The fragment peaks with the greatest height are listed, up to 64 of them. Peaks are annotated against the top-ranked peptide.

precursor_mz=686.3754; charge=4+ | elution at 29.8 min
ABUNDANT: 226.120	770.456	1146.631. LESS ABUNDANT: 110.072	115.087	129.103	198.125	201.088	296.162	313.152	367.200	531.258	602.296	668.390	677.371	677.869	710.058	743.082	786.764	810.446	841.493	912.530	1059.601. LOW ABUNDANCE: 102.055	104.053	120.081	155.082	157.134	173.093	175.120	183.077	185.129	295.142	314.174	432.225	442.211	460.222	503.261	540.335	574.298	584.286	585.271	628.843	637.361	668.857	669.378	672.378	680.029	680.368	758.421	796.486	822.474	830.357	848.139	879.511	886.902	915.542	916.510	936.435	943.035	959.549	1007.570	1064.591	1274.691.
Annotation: 102.055: a1 | 104.053: imm M | 110.072: imm H | 173.093: a2 | 175.120: y1 | 183.077: b2-18 | 201.088: b2 | 296.162: b3-18 | 314.174: b3 | 367.200: b4-18 | 628.843: y11-17^2+ | 637.361: y11^2+ | 668.390: y6 | 710.058: y18^3+ | 743.082: y19^3+ | 758.421: y13^2+ | 786.764: y20^3+ | 796.486: y7 | 810.446: y21^3+ | 822.474: y14^2+ | 848.139: y22^3+ | 943.035: y16^2+ | 959.549: y8 | 1007.570: y17^2+ | 1064.591: y18^2+
Assignment: EALAMVNEQLKEIGKEYKGTVHVR (0.99)
Modifications: none
Chemical formula: C120H200N34O37S
Calculated mass: 2741.4534 Da
Intensity explained: 29%
Bond coverage: 14 of 23
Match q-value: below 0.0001
Species: Methanococcus maripaludis
Neutral mass: 2741.472 Da
Residues the ladder does not order: E1-A2, Q9-L10, E12-I13, G14-E16, G19-V23

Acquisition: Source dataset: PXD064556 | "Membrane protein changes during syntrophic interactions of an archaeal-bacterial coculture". The study covers Nitratidesulfovibrio vulgaris str. Hildenborough and Methanococcus maripaludis S2. Sample conditions: material: whole cells; medium: CCMA medium, anaerobic, 37 °C; time: stationary phase. The proteins were cleaved with trypsin. The mass spectrometer used was Orbitrap Exploris 480, with HCD as the fragmentation method.